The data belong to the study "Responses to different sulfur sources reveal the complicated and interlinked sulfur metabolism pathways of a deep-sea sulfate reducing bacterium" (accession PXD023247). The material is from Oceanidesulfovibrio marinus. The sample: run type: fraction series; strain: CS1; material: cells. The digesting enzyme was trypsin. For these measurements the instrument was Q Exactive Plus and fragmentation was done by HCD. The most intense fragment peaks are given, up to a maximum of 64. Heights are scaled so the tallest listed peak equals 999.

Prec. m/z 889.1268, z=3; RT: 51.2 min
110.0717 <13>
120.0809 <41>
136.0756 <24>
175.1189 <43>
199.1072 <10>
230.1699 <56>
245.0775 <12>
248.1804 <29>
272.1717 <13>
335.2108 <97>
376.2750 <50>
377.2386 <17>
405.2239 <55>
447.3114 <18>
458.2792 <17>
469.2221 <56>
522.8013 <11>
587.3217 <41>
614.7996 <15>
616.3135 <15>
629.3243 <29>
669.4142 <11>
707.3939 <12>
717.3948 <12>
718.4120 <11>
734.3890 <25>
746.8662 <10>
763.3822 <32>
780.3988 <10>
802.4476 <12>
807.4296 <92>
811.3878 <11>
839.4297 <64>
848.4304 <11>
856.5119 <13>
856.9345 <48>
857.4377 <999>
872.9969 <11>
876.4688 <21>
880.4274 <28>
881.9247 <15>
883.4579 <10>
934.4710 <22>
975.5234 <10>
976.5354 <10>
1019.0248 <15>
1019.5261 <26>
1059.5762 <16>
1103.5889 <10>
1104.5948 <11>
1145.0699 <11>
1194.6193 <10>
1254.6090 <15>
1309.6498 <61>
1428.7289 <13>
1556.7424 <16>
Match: [+229.1629]-FHDFAQSTTLDEFLDAAVRPR, 0.90
Modifications: a TMT 6/10/11-plex tag on the N-terminus | Chemical formula: C117[13C]4H182N31[15N]O36 | Precursor error: +3.2 ppm | Share of listed intensity explained: 19% | Neutral mass: 2664.359 Da
Annotated peaks: 110.0717 [H immonium] | 120.0809 [F immonium] | 175.1189 [y1] | 230.1699 [tag ion] | 272.1717 [y2] | 335.2108 [y6²⁺] | 377.2386 [b1] | 522.8013 [y9²⁺] | 587.3217 [y10²⁺] | 629.3243 [b3] | 669.4142 [y6] | 746.8662 [b11²⁺] | 811.3878 [b12²⁺] | 1019.0248 [y18²⁺] | 1019.5261 [y18²⁺ isotope] | 1145.0699 [y20²⁺]